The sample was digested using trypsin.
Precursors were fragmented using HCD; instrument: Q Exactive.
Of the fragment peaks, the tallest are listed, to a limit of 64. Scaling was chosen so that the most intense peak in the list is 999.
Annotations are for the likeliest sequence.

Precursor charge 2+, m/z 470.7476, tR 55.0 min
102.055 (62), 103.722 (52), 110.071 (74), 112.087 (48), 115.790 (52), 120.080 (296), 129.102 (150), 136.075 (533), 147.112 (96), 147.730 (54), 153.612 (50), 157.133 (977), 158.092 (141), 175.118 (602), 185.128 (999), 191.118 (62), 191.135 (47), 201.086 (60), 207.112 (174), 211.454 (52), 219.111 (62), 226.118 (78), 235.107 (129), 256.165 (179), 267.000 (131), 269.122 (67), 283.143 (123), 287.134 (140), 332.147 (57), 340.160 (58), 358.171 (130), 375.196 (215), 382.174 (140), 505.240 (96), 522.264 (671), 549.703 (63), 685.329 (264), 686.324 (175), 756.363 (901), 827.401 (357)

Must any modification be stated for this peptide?
No reportable modification.

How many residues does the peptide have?
It has 8 residues.

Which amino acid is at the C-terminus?
R, that is, arginine.

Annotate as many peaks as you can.
ion	m/z
y(1) +R	175.118
y(3) +AE	375.196
y(4) +F	522.264
y(5) +Y	685.329
y(6) +A	756.363
y(7) +A	827.401
b(2) +LA	185.128
b(3) +A	256.165
y(1)-NH3	158.092
y(2)-NH3	287.134
y(3)-NH3	358.171
y(4)-NH3	505.240
a(2)	157.133
FA-CO internal	191.118
AE internal	201.086
AY-CO internal	207.112
FA internal	219.111
AY internal	235.107
AYF internal	382.174
immonium E	102.055
immonium R-NH3	112.087
immonium F	120.080
immonium Y	136.075

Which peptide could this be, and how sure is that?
{"LAAYFAER": "firm, 99%"}

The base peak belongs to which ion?
m/z 185.128 is labelled b(2), which refers to the first 2 residues (LA), charge 1+.

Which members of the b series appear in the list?
b2 and b3.